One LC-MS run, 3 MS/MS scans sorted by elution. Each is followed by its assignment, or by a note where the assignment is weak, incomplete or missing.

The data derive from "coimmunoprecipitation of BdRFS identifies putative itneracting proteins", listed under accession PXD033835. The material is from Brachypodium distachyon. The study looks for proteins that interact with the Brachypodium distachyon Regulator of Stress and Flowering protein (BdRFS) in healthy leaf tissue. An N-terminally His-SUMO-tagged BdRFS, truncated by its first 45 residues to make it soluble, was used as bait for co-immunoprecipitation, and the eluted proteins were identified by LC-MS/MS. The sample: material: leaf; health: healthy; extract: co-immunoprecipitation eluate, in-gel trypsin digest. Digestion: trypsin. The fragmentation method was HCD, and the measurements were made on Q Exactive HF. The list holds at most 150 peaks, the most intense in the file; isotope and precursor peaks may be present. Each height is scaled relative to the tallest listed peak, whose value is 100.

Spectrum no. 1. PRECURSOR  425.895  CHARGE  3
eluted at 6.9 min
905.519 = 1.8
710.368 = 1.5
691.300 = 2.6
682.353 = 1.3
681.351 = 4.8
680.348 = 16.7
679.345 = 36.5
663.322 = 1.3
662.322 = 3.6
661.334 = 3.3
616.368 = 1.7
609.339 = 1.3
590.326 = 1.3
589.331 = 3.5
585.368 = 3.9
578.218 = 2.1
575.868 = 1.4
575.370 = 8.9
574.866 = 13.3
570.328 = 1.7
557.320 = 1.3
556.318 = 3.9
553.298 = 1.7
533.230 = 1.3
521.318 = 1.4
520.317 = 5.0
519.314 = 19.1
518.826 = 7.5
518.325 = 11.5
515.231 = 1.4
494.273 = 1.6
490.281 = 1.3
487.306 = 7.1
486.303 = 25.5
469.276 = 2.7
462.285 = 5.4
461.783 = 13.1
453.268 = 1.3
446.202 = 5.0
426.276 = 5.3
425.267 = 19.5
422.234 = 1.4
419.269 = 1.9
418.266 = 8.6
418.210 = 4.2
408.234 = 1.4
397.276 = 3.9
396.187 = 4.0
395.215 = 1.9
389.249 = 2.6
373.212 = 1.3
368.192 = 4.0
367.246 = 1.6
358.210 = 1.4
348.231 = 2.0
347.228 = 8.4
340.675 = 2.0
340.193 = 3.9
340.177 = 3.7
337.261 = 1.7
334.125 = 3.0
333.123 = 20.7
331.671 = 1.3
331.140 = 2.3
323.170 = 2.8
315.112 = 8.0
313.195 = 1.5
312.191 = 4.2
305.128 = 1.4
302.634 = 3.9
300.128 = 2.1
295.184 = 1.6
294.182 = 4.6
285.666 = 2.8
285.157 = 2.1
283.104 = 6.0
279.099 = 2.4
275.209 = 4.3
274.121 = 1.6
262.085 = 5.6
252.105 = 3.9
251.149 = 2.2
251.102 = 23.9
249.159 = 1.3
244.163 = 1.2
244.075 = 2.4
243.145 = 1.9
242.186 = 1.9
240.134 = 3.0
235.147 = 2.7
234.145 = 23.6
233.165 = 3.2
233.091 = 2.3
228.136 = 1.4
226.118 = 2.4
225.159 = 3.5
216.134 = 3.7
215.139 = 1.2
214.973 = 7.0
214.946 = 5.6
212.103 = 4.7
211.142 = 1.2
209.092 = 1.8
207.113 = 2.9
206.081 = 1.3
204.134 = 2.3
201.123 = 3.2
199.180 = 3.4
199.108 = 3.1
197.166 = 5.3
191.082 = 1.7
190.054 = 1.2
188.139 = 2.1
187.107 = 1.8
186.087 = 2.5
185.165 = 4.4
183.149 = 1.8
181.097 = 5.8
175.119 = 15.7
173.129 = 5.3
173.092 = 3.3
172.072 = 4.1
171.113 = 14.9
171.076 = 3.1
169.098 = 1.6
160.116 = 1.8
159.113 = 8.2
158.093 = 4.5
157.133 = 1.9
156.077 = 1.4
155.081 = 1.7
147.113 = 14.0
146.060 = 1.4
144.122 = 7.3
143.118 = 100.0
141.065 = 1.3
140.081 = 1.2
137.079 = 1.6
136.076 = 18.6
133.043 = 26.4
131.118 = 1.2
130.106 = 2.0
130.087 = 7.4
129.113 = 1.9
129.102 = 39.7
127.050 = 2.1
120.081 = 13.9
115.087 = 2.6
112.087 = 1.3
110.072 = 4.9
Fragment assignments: y1 +K = 147.113, y2 +K = 275.209, y3 +N = 389.249, y4 +P = 486.303, y5 +V = 585.368, b2 +DY = 279.099, b5 +QGN = 578.218, b6 +L = 691.300, y1-H2O = 129.102, y1-NH3 = 130.087, y4-NH3 = 469.276, a2 = 251.102, Y immonium = 136.076, y1-H2O isotope = 130.106, Y immonium isotope = 137.079, a2 isotope = 252.105, y4 isotope = 487.306
Best candidate: DYQGNLVPNKK (highly likely)

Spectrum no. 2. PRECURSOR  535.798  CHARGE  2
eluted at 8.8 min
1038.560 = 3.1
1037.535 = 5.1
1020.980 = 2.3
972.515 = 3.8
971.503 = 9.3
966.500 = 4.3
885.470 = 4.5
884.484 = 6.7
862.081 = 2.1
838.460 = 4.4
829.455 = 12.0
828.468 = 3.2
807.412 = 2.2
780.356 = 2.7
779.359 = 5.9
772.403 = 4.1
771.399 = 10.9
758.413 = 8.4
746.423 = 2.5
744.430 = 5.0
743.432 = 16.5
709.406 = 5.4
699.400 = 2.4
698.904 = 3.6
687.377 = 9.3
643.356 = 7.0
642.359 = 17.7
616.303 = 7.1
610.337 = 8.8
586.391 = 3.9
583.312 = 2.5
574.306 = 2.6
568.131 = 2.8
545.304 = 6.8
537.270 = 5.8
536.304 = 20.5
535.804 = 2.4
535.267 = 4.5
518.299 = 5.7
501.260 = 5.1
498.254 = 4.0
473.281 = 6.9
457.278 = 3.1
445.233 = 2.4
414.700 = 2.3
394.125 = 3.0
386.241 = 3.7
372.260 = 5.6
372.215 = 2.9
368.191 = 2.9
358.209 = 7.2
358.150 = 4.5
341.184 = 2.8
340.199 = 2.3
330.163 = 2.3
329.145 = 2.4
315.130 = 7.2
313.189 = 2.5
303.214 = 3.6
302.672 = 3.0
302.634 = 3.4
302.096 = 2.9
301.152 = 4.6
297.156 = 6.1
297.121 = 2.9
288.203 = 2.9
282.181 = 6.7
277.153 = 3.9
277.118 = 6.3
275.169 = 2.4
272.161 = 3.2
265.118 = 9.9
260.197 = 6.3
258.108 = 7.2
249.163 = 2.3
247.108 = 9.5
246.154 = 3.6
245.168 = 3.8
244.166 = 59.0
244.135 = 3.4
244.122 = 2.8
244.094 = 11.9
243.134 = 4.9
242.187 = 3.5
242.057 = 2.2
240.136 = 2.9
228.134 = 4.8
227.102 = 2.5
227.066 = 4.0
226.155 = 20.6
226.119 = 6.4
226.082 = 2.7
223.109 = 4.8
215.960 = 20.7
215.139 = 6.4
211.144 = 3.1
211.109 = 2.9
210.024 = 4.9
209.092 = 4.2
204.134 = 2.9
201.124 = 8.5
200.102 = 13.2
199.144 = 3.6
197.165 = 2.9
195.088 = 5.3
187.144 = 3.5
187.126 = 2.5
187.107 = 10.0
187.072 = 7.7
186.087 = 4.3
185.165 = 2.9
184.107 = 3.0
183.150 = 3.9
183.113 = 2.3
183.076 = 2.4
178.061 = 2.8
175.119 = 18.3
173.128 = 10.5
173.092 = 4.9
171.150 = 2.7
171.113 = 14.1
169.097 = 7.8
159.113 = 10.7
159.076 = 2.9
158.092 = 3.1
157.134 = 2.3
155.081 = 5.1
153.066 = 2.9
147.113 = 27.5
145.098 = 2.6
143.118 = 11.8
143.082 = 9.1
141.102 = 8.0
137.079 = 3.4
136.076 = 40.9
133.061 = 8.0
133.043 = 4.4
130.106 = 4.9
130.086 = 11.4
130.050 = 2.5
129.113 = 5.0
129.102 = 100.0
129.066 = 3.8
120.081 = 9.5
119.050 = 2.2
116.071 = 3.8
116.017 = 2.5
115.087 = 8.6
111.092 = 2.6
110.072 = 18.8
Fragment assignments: y1 +K = 147.113, y2 +P = 244.166, y3 +N = 358.209, y4 +V = 457.278, y6 +GQ = 642.359, y7 +E = 771.399, y8 +L = 884.484, y9 +S = 971.503, b2 +VS = 187.107, y1-H2O = 129.102, y1-NH3 = 130.086, y2-H2O = 226.155, y3-H2O = 340.199, y3-NH3 = 341.184, b2-H2O = 169.097, b3-H2O = 282.181, a2 = 159.113, int. EGQ-H2O = 297.121, int. EGQ = 315.130, y2 isotope = 245.168, y6 isotope = 643.356, y7 isotope = 772.403, y9 isotope = 972.515
Best candidate: VSLEGQVNPK (almost certain)

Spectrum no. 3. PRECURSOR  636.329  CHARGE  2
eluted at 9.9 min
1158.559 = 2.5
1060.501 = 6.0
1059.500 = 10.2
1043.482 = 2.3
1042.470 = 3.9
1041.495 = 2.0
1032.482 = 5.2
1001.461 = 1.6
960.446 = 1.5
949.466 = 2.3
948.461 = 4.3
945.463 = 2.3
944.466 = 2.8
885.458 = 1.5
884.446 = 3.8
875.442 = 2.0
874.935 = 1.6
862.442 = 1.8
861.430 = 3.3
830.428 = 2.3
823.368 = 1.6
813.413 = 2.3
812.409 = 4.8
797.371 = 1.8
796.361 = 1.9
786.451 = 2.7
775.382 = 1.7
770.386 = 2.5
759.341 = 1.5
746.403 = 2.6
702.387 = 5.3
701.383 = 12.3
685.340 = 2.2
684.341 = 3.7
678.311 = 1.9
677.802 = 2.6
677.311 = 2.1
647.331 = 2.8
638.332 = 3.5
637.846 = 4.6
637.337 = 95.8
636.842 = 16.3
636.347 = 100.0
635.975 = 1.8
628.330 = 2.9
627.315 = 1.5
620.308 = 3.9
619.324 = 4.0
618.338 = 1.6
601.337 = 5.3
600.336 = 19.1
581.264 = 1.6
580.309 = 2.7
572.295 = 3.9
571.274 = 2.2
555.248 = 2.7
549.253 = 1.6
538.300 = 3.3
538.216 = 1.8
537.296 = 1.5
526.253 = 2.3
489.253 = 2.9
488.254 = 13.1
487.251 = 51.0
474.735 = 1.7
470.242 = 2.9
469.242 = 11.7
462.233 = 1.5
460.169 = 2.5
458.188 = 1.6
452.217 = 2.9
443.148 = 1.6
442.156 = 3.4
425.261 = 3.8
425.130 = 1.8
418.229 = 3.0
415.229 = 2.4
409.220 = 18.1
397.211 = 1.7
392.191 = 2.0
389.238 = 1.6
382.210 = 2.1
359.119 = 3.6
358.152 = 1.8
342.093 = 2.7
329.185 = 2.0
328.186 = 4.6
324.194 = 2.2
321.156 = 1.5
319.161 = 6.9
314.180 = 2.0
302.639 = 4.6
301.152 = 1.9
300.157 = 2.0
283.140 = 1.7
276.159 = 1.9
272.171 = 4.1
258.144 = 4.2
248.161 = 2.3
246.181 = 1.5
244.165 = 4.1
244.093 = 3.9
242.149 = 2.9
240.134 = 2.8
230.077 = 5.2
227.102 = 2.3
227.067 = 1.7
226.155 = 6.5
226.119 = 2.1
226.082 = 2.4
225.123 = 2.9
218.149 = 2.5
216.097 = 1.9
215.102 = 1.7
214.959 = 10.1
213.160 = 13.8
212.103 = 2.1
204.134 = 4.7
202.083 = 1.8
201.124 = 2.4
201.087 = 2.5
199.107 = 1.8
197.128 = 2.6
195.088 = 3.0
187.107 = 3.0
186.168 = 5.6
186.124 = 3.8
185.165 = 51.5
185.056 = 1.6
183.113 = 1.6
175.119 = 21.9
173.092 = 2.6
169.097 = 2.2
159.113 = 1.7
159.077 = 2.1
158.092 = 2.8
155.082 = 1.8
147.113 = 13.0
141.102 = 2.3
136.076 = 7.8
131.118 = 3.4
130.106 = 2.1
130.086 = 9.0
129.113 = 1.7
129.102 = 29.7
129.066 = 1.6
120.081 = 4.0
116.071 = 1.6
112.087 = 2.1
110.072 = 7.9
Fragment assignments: y1 +K = 147.113, y5 = 647.331, y6 +V = 746.403, y7 +D = 861.430, y8 +S = 948.461, y8++ = 474.735, b2 +(pyro)-QI = 225.123, b3 +V = 324.194, b5 +SD = 526.253, y1-H2O = 129.102, y1-NH3 = 130.086, y10-NH3++ = 572.295, a2 = 197.128, prec-H2O++ = 627.315, y1-H2O isotope = 130.106, y8 isotope = 949.466
Best candidate: (pyro)-QIVSDVNEEKK (more likely than not)